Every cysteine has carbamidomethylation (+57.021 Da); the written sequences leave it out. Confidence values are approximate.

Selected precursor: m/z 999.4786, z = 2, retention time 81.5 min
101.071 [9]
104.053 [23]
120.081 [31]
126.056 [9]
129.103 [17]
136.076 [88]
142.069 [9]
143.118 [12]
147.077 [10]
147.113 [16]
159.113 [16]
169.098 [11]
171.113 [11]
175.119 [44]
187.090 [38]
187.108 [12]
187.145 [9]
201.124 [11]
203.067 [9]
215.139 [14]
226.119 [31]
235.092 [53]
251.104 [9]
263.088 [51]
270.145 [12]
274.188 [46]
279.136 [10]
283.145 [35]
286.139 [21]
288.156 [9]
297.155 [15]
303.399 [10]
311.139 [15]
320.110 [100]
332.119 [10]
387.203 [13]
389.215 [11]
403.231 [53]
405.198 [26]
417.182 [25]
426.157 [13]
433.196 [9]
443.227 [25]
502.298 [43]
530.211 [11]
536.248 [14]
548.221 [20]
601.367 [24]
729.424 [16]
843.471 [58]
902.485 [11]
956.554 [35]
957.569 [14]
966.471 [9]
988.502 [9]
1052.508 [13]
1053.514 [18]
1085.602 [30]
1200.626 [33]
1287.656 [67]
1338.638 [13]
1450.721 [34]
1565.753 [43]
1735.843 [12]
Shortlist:
1. MMGLDYSDEINQVVEVR [highly likely, 90%]
Modified residues: none
Precursor error: +9.6 ppm
Share of listed intensity explained: 66%
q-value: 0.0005
Protein: Pregnancy zone protein (Pzp, Q61838)
Protein positions: 724-740
Organism: Mus musculus
Specificity: one end was not made by the enzyme
Peak identities:
* 320.110 = b3
* 136.076 = immonium Y
* 1287.656 = y11
* 843.471 = y7
* 235.092 = a2
* 403.231 = y3
* 263.088 = b2
* 274.188 = y2
* 175.119 = y1
* 502.298 = y4
* 1565.753 = y13
* 956.554 = y8
* 1450.721 = y12
* 1200.626 = y10
* 1085.602 = y9
* 405.198 = a4
* 417.182 = int MGLD
* 601.367 = y5
* 104.053 = immonium M
* 286.139 = int GLD
* 548.221 = b5
* 729.424 = y6
* 1735.843 = y15
* 143.118 = int GL-CO
* 171.113 = int GL
* 530.211 = b5-H2O
* 203.067 = int SD
* 433.196 = b4
* 251.104 = int YS
* 101.071 = immonium Q

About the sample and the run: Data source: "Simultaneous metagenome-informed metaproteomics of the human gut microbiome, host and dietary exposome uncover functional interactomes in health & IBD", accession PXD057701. Species listed for the study: Homo sapiens and Mus musculus. Metagenome-informed metaproteomics of stool and mucosa was used to profile host, dietary and microbial proteins together in mice and humans under colonization, diet changes, antibiotic perturbation and inflammation. These runs are mouse stool samples taken at different days of an antibiotic (ampicillin) perturbation. Digestion protease: trypsin. Fragmentation was done with HCD.